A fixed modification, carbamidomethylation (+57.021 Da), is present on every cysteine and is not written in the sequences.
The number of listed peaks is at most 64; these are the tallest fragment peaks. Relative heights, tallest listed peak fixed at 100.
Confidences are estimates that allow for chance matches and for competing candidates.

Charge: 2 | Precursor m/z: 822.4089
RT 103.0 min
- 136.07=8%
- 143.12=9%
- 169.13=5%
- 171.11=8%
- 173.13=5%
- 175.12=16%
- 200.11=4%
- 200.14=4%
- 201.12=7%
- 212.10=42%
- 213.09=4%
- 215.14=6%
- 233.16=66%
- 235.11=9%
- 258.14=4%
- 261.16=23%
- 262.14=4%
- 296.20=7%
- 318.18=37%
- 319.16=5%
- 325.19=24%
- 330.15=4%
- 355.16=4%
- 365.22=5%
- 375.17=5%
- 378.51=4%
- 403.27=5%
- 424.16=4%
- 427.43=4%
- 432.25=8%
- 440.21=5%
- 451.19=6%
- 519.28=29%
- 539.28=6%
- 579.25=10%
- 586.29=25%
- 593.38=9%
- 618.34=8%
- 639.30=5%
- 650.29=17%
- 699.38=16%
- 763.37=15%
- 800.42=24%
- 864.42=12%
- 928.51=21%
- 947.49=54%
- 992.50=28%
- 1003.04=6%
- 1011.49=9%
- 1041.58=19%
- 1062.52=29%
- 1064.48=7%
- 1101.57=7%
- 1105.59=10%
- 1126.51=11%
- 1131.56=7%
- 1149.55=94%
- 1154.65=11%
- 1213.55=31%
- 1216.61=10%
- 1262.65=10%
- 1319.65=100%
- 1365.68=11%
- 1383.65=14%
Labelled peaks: 175.12 = y1, 451.19 = y3, 579.25 = y4, 650.29 = y5, 763.37 = y6, 864.42 = y7, 1011.49 = y8, 1126.51 = y9, 1213.55 = y10, 1383.65 = y12, 261.16 = b2, 318.18 = b3, 586.29 = y5-CH4SO, 699.38 = y6-CH4SO, 800.42 = y7-CH4SO, 947.49 = y8-CH4SO, 1062.52 = y9-CH4SO, 1149.55 = y10-CH4SO, 1319.65 = y12-CH4SO, 233.16 = a2, 258.14 = int GLS
Likeliest peptide: FIGLSDFTIAQM(ox)ER, 99%
Molecular formula: C73H114N18O23S
Error: +0.5 ppm
Share of listed intensity explained: 60%
Bonds covered: 11 of 13
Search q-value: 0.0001
Measured neutral mass: 1642.803 Da
Stretches of unproven order: F1-I2, M12-E13

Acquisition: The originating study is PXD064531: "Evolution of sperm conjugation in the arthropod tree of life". Recorded for this sample: organism: Cuerna striata; material: spermatostyles (pooled from several males); extract: SDS-PAGE gel slice, in-gel tryptic digest; fraction: gel slice 3. Cleaved with trypsin. The mass spectrometer used for acquisition was Orbitrap Fusion Lumos.